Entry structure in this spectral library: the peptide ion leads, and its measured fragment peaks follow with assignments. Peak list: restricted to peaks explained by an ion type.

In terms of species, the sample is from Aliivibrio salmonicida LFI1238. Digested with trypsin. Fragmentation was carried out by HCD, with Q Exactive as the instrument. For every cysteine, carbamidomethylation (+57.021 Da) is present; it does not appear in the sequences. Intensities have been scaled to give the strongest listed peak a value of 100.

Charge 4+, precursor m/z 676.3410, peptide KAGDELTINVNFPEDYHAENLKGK
```
186.124	34.3 [y2-H2O]
187.108	11.8 [y2-NH3]
187.144	11.8 [internal-LT-CO]
197.128	12.0 [internal-LT-H2O]
199.108	8.6 [internal-PE-CO]
204.134	41.8 [y2]
214.118	29.6 [internal-NV]
215.139	19.6 [internal-LT]
227.103	10.8 [internal-PE]
228.134	18.5 [internal-IN]
234.124	36.1 [internal-NF-CO]
244.093	8.2 [internal-EN]
262.118	7.5 [internal-NF]
328.161	13.3 [internal-NVN]
332.229	17.9 [y3]
342.129	29.5 [internal-PED]
349.179	9.4 [b7-H2O++]
372.188	8.5 [b4]
467.565	11.5 [y12+++]
501.230	14.4 [b5]
521.281	7.6 [b10++]
530.282	9.8 [y9++]
559.357	10.8 [y5]
587.796	7.8 [y10++]
614.313	31.7 [b6]
642.252	11.5 [internal-PEDYH]
652.316	11.1 [y11++]
688.401	9.8 [y6]
692.336	12.9 [y12-NH3++]
697.351	43.3 [b7-H2O]
700.843	100.0 [y12++]
713.287	8.2 [internal-PEDYHA]
715.361	62.0 [b7]
759.435	23.6 [y7]
774.377	27.1 [y13++]
810.434	9.4 [b8-H2O]
822.888	7.6 [y14-NH3++]
823.387	8.6 [y14-NH3++ isotope]
828.447	29.3 [b8]
831.398	14.7 [y14++]
831.901	16.7 [y14++ isotope]
896.495	18.0 [y8]
925.466	7.8 [b9-NH3]
942.489	41.6 [b9]
1041.557	8.5 [b10]
1059.558	14.8 [y9]
1155.604	8.2 [b11]
1174.585	10.3 [y10]
1303.630	8.4 [y11]
1400.681	30.3 [y12]
```
Match confidence: confident

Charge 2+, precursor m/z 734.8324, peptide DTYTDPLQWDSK
```
129.102	11.6 [y1-H2O]
130.086	3.3 [y1-NH3]
136.076	100.0 [immonium Y]
147.113	5.7 [y1]
183.149	5.6 [internal-PL-CO]
189.087	17.1 [a2]
199.071	7.4 [b2-H2O]
211.144	4.1 [internal-PL]
213.087	1.6 [internal-DP]
216.134	2.7 [y2-H2O]
217.082	14.2 [b2]
234.145	16.6 [y2]
237.123	8.6 [internal-TY-CO]
242.150	1.8 [internal-LQ]
247.108	5.7 [internal-TY-H2O]
265.118	6.3 [internal-TY]
326.171	1.8 [internal-DPL]
339.202	10.9 [internal-PLQ]
349.172	6.6 [y3]
362.134	16.9 [b3-H2O]
380.145	5.6 [b3]
430.172	1.8 [internal-QWD]
437.227	2.4 [y7++]
454.229	3.0 [internal-DPLQ]
463.182	2.9 [b4-H2O]
481.192	2.3 [b4]
525.280	1.4 [internal-PLQW]
535.251	12.9 [y4]
578.209	1.7 [b5-H2O]
640.309	4.5 [internal-PLQWD]
645.299	2.4 [y5-H2O]
646.281	3.7 [y5-NH3]
663.309	4.9 [y5]
776.392	2.2 [y6]
855.435	1.6 [y7-H2O]
873.445	28.4 [y7]
988.472	6.3 [y8]
1089.520	5.7 [y9]
```
Match confidence: confident

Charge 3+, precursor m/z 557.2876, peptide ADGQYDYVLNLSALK
```
129.102	47.7 [y1-H2O]
130.086	22.4 [y1-NH3]
136.076	100.0 [immonium Y]
147.113	49.6 [y1]
159.076	15.1 [a2]
187.071	11.9 [b2]
201.123	8.1 [y4-NH3++]
244.092	8.2 [b3]
260.197	23.2 [y2]
301.114	8.3 [internal-DGQ]
331.234	15.0 [y3]
418.266	25.1 [y4]
531.349	16.1 [y5]
645.393	36.6 [y6]
650.242	12.1 [b6]
758.475	36.4 [y7]
813.306	7.5 [b7]
```
Match confidence: confident

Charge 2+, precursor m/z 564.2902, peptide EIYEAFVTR
```
84.045	7.0 [immonium E-H2O]
86.097	28.2 [immonium L/I]
102.055	10.9 [a1]
112.087	1.0 [immonium R-NH3]
120.081	8.6 [immonium F]
136.076	100.0 [immonium Y]
158.092	2.0 [y1-NH3]
173.092	2.4 [internal-EA-CO]
175.119	11.2 [y1]
191.118	1.5 [internal-AF-CO]
201.087	2.1 [internal-EA]
201.123	1.4 [internal-VT]
215.139	74.5 [a2]
219.112	2.7 [internal-AF]
225.123	5.9 [b2-H2O]
243.134	13.1 [b2]
259.140	5.0 [y2-NH3]
265.118	14.4 [internal-YE-CO]
276.166	10.3 [y2]
293.113	22.8 [internal-YE]
348.155	1.2 [internal-EAF]
358.208	1.4 [y3-NH3]
364.150	7.3 [internal-YEA]
375.235	12.9 [y3]
388.186	6.0 [b3-H2O]
517.229	1.6 [b4-H2O]
522.303	19.2 [y4]
588.265	1.4 [b5-H2O]
593.340	36.4 [y5]
704.373	3.7 [y6-H2O]
722.382	17.9 [y6]
885.445	18.1 [y7]
```
Match confidence: confident

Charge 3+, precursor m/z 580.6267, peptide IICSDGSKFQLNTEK
```
120.081	12.7 [immonium F]
129.102	40.0 [y1-H2O]
130.086	14.0 [y1-NH3]
133.043	22.8 [immonium C(cam)]
147.113	20.8 [y1]
199.180	100.0 [a2]
216.098	4.8 [internal-NT]
216.134	3.2 [internal-SK]
220.075	11.9 [internal-CS-CO]
227.175	21.0 [b2]
230.059	2.8 [internal-CS-H2O]
248.070	9.2 [internal-CS]
258.145	10.9 [y2-H2O]
260.088	2.9 [internal-SDG]
274.122	5.6 [internal-IC]
276.134	4.8 [internal-FQ]
276.155	8.9 [y2]
345.086	4.2 [internal-CSD-H2O]
363.097	8.6 [internal-CSD]
377.202	12.4 [y3]
387.206	4.0 [b3]
420.119	2.5 [internal-CSDG]
491.246	12.6 [y4]
504.281	4.3 [y8++]
576.307	9.7 [y10++]
604.330	12.1 [y5]
633.821	5.0 [y11++]
668.331	4.5 [y12-H2O++]
677.335	17.3 [y12++]
715.361	4.2 [y6-NH3]
732.388	10.3 [y6]
748.343	5.1 [y13-H2O++]
748.843	11.9 [y13-NH3++]
757.351	42.1 [y13++]
813.894	5.1 [y14++]
814.393	6.5 [y14++ isotope]
861.445	2.7 [y7-H2O]
879.457	20.2 [y7]
1007.556	5.0 [y8]
1094.589	3.3 [y9]
1151.608	7.6 [y10]
1266.630	4.6 [y11]
1353.666	2.6 [y12]
1354.673	3.0 [y12 isotope]
```
Match confidence: confident